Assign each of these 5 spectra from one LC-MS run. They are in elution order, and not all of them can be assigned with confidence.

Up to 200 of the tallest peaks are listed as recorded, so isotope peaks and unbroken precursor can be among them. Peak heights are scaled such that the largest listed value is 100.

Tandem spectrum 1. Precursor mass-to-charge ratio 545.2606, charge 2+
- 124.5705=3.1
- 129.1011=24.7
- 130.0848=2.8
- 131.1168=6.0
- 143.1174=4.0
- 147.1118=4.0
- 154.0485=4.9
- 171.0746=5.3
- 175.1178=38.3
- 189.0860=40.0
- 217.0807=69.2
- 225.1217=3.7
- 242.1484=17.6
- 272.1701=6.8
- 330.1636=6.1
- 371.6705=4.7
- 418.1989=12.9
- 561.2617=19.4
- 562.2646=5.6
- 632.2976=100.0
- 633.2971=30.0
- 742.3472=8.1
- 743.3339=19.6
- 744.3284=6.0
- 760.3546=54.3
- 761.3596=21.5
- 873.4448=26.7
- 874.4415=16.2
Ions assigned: 175.1178 -> y1 +R, 418.1989 -> y3 +QD, 561.2617 -> y4 +E[Methyl], 632.2976 -> y5 +A, 760.3546 -> y6 +Q, 873.4448 -> y7 +I, 217.0807 -> b2 +SE, 330.1636 -> b3 +I, 742.3472 -> y6-18, 743.3339 -> y6-17, 371.6705 -> y6-18^2, 189.0860 -> a2, 242.1484 -> int(IQ), 562.2646 -> y4 iso1, 633.2971 -> y5 iso1, 761.3596 -> y6 iso1, 874.4415 -> y7 iso1
Proposed peptide: SEIQAE[Methyl]QDR [0.90]
Bond coverage: 6 of 8
Measured neutral mass: 1088.507 Da

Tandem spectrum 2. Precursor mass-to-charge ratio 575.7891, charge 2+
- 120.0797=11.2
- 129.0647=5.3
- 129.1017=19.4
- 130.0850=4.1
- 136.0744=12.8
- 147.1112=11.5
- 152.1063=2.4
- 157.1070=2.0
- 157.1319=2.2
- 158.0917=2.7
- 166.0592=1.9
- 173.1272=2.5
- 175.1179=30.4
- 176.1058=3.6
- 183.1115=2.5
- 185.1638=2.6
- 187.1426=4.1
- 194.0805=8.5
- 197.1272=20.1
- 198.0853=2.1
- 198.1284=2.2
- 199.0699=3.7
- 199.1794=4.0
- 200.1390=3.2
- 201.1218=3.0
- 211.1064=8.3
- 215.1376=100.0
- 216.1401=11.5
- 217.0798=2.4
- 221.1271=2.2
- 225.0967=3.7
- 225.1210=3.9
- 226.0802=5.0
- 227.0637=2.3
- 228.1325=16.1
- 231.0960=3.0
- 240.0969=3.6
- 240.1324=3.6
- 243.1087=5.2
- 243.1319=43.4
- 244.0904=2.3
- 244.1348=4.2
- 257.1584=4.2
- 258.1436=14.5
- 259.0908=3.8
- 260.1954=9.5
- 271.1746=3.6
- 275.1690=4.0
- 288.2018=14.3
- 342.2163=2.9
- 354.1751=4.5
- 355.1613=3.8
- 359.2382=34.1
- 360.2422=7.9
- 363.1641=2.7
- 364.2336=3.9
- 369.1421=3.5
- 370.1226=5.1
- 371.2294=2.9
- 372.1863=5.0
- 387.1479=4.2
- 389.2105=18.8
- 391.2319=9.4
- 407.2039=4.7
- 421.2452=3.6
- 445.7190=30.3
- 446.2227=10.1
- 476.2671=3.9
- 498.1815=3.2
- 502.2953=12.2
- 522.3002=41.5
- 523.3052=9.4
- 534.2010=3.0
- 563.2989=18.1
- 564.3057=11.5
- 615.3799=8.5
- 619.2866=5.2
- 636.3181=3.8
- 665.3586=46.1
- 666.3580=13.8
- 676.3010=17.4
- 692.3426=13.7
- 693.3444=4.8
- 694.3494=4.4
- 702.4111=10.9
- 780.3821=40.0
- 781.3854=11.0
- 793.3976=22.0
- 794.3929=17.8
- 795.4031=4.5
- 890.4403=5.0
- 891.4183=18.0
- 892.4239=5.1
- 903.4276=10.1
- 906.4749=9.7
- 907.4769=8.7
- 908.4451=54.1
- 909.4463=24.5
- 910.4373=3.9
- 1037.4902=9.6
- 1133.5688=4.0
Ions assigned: 175.1179 -> y1 +R, 288.2018 -> y2 +L, 359.2382 -> y3 +A, 522.3002 -> y4 +Y, 665.3586 -> y5 +E[Methyl], 780.3821 -> y6 +D, 908.4451 -> y7 +Q, 1037.4902 -> y8 +E, 243.1319 -> b2 +LE, 157.1070 -> y1-18, 158.0917 -> y1-17, 271.1746 -> y2-17, 890.4403 -> y7-18, 891.4183 -> y7-17, 445.7190 -> y7-18^2, 225.1210 -> b2-18, 215.1376 -> a2, 231.0960 -> int(DE[Methyl]-28), 244.0904 -> int(QD), 259.0908 -> int(DE[Methyl]), 387.1479 -> int(QDE[Methyl]), 136.0744 -> Y immonium, 216.1401 -> a2 iso1, 244.1348 -> b2 iso1, 360.2422 -> y3 iso1, 446.2227 -> y7-18^2 iso1, 523.3052 -> y4 iso1, 666.3580 -> y5 iso1, 781.3854 -> y6 iso1, 892.4239 -> y7-17 iso1, 909.4463 -> y7 iso1
Proposed peptide: LEQDE[Methyl]YALR [0.90]
Bond coverage: 8 of 8
Species: Homo sapiens
Measured neutral mass: 1149.564 Da

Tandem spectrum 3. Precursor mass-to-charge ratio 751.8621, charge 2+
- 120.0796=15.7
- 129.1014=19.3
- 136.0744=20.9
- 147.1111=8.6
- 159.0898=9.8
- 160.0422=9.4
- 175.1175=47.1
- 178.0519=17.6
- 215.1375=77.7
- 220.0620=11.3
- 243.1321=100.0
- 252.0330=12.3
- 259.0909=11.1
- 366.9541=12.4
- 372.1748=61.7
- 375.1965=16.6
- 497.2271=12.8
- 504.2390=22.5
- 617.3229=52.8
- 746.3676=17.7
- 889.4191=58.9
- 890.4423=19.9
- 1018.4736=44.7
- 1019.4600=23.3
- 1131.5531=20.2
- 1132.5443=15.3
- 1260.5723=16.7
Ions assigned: 175.1175 -> y1 +R, 375.1965 -> y3 +AE, 504.2390 -> y4 +E, 617.3229 -> y5 +L, 746.3676 -> y6 +E, 889.4191 -> y7 +E[Methyl], 1018.4736 -> y8 +E, 1131.5531 -> y9 +L, 1260.5723 -> y10 +E, 243.1321 -> b2 +IE, 372.1748 -> b3 +E, 215.1375 -> a2, 259.0909 -> int(EE)
Proposed peptide: IEELEE[Methyl]ELEAER [0.75]; alternatively IEELEE[Methyl]EIEAER [0.15]
These differ only by I and L, which have the same mass.
Measured neutral mass: 1501.710 Da

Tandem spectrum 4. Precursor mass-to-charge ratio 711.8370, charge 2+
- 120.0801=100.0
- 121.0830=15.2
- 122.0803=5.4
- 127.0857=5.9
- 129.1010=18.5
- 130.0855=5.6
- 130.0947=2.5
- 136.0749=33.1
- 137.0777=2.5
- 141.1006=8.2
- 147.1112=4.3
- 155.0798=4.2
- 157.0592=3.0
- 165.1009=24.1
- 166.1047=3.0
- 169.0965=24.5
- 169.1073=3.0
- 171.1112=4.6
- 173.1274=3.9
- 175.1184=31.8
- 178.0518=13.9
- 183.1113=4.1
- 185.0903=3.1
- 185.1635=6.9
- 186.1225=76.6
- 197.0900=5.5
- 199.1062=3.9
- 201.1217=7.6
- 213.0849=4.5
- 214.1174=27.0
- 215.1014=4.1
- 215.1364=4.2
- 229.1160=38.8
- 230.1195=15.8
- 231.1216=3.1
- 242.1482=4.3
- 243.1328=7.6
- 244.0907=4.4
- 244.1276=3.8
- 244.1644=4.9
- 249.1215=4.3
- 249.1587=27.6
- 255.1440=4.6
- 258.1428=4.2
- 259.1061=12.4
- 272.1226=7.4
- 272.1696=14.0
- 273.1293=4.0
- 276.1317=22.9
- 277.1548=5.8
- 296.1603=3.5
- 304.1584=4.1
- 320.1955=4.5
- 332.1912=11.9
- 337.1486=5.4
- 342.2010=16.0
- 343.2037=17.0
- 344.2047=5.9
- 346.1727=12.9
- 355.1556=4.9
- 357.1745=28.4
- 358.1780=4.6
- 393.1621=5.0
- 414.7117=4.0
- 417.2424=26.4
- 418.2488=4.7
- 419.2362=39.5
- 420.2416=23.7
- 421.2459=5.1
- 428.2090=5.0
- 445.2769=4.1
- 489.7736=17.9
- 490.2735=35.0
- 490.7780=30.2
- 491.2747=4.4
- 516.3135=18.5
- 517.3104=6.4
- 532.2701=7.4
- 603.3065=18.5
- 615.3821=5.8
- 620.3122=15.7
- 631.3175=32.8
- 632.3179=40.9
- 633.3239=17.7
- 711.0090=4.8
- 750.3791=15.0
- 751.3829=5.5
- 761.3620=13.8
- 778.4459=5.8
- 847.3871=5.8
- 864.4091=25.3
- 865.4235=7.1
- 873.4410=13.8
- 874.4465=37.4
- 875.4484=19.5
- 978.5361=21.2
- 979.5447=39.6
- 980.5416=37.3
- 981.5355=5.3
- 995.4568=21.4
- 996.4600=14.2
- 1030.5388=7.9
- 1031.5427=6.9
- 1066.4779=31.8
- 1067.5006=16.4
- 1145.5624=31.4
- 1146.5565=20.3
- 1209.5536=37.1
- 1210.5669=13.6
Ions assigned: 175.1184 -> y1 +R, 304.1584 -> y2 +E, 417.2424 -> y3 +I, 532.2701 -> y4 +D, 603.3065 -> y5 +A, 750.3791 -> y6 +F, 864.4091 -> y7 +N, 995.4568 -> y8 +M, 1066.4779 -> y9 +A, 1209.5536 -> y10 +E[Methyl], 214.1174 -> b2 +NV, 357.1745 -> b3 +E[Methyl], 428.2090 -> b4 +A, 847.3871 -> y7-17, 197.0900 -> b2-17, 186.1225 -> a2, 120.0801 -> F immonium, 121.0830 -> F immonium iso1, 358.1780 -> b3 iso1, 418.2488 -> y3 iso1, 751.3829 -> y6 iso1, 996.4600 -> y8 iso1, 1210.5669 -> y10 iso1
Proposed peptide: NVE[Methyl]AMNFADIER [0.90]
Bond coverage: 10 of 11
Species: Homo sapiens
Measured neutral mass: 1421.659 Da

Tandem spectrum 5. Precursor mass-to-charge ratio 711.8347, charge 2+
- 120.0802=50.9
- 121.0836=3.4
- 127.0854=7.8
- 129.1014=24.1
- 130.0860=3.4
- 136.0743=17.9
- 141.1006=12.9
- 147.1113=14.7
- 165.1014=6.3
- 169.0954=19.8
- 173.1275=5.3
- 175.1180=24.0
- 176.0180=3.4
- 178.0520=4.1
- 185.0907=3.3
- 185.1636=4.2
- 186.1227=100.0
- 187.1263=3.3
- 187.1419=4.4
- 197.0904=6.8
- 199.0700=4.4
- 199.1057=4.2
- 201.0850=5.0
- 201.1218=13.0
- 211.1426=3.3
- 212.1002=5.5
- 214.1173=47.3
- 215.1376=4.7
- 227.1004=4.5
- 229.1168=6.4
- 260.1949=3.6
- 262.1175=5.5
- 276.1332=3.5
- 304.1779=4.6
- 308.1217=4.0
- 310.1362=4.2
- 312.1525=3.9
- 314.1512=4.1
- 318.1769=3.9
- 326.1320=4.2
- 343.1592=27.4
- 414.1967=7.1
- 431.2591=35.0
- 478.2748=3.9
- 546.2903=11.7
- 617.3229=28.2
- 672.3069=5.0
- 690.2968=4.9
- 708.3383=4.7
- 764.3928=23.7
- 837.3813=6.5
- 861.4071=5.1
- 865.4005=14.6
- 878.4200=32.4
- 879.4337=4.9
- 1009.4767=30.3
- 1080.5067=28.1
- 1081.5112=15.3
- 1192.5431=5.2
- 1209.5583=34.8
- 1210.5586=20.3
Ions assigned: 175.1180 -> y1 +R, 318.1769 -> y2 +E[Methyl], 431.2591 -> y3 +I, 546.2903 -> y4 +D, 617.3229 -> y5 +A, 764.3928 -> y6 +F, 878.4200 -> y7 +N, 1009.4767 -> y8 +M, 1080.5067 -> y9 +A, 1209.5583 -> y10 +E, 214.1173 -> b2 +NV, 343.1592 -> b3 +E, 414.1967 -> b4 +A, 861.4071 -> y7-17, 1192.5431 -> y10-17, 197.0904 -> b2-17, 326.1320 -> b3-17, 186.1227 -> a2, 201.0850 -> int(EA), 201.1218 -> int(VE-28), 229.1168 -> int(VE), 262.1175 -> int(NF), 120.0802 -> F immonium, 121.0836 -> F immonium iso1, 187.1263 -> a2 iso1, 1081.5112 -> y9 iso1, 1210.5586 -> y10 iso1
Proposed peptide: NVEAMNFADIE[Methyl]R [0.90]
Bond coverage: 10 of 11
Species: Homo sapiens
Measured neutral mass: 1421.655 Da

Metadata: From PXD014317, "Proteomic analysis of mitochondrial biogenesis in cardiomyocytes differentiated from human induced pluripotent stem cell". The study's record names Homo sapiens and Mus musculus. Experimental condition: material: iPSC-derived cardiomyocytes; time: day 115 of differentiation; extract: mitochondria-enriched protein extract. The peptides result from digestion with trypsin. Spectrometer: Q Exactive.